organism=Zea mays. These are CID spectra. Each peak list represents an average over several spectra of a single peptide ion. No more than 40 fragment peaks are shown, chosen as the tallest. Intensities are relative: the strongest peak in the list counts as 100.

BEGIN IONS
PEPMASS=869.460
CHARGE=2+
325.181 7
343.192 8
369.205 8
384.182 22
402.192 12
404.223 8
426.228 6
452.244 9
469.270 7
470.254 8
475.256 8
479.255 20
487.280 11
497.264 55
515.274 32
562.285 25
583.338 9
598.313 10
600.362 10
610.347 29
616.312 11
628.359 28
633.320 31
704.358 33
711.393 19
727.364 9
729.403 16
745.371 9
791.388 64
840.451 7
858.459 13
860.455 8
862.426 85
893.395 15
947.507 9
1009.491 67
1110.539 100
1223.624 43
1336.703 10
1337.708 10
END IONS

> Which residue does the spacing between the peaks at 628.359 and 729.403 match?
The two peaks differ by 101.044; this matches threonine (T), residue mass 101.048.

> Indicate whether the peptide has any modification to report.
No modifications to list.

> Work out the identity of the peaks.
1110.54 y11 | 862.43 y9 | 1009.49 y10 | 791.39 y8 | 497.26 b6-H2O | 1223.62 y12 | 704.36 y7 | 515.27 b6 | 633.32 y6 | 610.35 b7-H2O | 628.36 b7 | 562.29 y5 | 384.18 b5-H2O | 711.39 b8-H2O | 729.40 b8 | 858.46 b9-H2O | 402.19 b5 | 487.28 a6 | 600.36 a7 | 1337.71 y13+i | 1336.70 y13 | 947.51 b10 | 475.26 y4 | 404.22 y3

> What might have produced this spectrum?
{"GATATLITFASAASATQR": "very high"}

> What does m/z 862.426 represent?
At m/z 862.426: y9, corresponding to the last 9 residues (ASAASATQR), charge 1+.

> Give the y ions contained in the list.
y3, y4, y5, y6, y7, y8, y9, y10, y11, y12 and y13.